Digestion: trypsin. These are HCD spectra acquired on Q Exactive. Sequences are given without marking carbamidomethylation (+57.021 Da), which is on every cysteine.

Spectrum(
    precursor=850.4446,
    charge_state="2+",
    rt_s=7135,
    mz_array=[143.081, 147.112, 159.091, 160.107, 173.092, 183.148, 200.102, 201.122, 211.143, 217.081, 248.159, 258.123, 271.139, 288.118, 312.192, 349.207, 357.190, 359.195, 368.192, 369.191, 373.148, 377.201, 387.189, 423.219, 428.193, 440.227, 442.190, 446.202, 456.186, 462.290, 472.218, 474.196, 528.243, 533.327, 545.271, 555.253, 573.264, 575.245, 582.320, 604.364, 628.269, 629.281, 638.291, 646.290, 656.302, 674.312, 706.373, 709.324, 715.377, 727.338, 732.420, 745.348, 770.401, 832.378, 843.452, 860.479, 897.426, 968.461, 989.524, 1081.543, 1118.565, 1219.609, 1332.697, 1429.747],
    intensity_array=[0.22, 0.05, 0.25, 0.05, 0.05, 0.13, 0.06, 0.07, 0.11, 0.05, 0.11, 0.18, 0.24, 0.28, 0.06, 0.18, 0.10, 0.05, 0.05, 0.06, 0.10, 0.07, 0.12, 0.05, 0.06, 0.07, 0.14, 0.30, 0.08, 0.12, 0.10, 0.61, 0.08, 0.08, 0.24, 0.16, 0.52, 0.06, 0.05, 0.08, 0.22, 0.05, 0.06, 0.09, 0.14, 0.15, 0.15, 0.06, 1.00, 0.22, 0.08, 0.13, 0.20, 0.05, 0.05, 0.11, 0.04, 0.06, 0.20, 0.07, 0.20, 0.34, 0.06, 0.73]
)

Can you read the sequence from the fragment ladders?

The precursor ion at m/z 850.4446 carries charge 2+, so its neutral mass is 1698.875 Da.

Take water plus a proton (19.018) as the start and read the y series from the C-terminus:
y1 147.112: +128.094 = K
y2 248.159: +101.047 = T
y3 349.207: +101.048 = T
y4 462.290: +113.083 = L/I
y5 533.327: +71.037 = A
y6 604.364: +71.037 = A
y7 732.420: +128.056 = Q
y8 860.479: +128.059 = Q
y9 989.524: +129.045 = E
y10 1118.565: +129.041 = E
y11 1219.609: +101.044 = T
y12 1332.697: +113.088 = L/I
y13 1429.747: +97.050 = P
Intact peptide (MH+) less the final y ion: 270.13 = a gap that fits N + R (order open)

Reading from the N-terminal end, the b series starts at a proton (1.007):
b2 143.081: +142.074 = maybe A + A
b3 271.139: +128.058 = Q
b4 368.192: +97.053 = P
b6 582.320: +214.128 = a gap that fits L/I + T (order open)
b? 968.461: +386.141 = residues left unassigned

Putting the steps together: (142.074 Da)QPLTEEQQAALTTK. This is not a full sequence. Leu and Ile weigh the same, so both are written L.

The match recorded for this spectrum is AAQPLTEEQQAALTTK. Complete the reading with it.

The gap of 142.074 is AA, calculated 142.074.
Calculated mass 1698.879 Da; observed 1698.875 Da.

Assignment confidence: 99%
Peaks accounted for:
143.081	b2
147.112	y1
183.148	int(PL-CO)
200.102	int(AQ)
211.143	int(PL)
248.159	y2
271.139	b3
312.192	int(PLT)
349.207	y3
368.192	b4
462.290	y4
533.327	y5
582.320	b6
604.364	y6
706.373	y13-H2O²⁺
715.377	y13²⁺
732.420	y7
770.401	y14-H2O²⁺
843.452	y8-NH3
860.479	y8
968.461	b9
989.524	y9
1118.565	y10
1219.609	y11
1332.697	y12
1429.747	y13